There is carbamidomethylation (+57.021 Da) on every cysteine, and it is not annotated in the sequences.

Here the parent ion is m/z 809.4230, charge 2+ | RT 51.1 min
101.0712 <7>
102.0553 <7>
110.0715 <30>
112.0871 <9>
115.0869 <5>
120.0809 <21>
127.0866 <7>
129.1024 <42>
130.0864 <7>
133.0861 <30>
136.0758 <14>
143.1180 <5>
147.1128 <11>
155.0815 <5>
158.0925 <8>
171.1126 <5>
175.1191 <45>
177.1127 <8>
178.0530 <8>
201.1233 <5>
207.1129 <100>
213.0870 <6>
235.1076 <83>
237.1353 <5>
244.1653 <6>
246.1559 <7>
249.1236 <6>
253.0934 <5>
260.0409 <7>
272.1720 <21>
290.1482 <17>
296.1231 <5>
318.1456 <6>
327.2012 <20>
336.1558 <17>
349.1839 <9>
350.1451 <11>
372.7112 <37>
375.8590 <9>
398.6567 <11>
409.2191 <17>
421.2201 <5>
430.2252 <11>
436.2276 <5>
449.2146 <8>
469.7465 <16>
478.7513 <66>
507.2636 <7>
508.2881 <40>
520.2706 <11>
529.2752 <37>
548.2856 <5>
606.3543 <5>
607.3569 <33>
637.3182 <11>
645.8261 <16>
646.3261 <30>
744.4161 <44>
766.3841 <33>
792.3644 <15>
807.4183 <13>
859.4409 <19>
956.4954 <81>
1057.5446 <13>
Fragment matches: 175.1191 y1; 246.1559 y2; 409.2191 y3; 508.2881 y4; 607.3569 y5; 744.4161 y6; 372.7112 y6++; 859.4409 y7; 430.2252 y7++; 956.4954 y8; 478.7513 y8++; 1057.5446 y9; 529.2752 y9++; 646.3261 y11++; 158.0925 y1-NH3; 421.2201 y7-H2O++; 469.7465 y8-H2O++; 520.2706 y9-H2O++; 637.3182 y11-H2O++; 207.1129 internal SF-CO; 213.0870 internal PD; 235.1076 internal SF; 237.1353 internal HV; 249.1236 internal FT; 253.0934 internal DH; 318.1456 internal SFT-H2O; 336.1558 internal SFT; 350.1451 internal PDH; 449.2146 internal PDHV; 548.2856 internal PDHVV; 110.0715 immonium H; 112.0871 immonium R-NH3; 120.0809 immonium F; 136.0758 immonium Y
Best match: [Acetyl]-RKSFTPDHVVYAR, 90%
Cleavages seen: 10 of 12; Species: Homo sapiens; Precursor neutral mass: 1616.831 Da

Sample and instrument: Taxon: Homo sapiens. Fragmentation was carried out by HCD.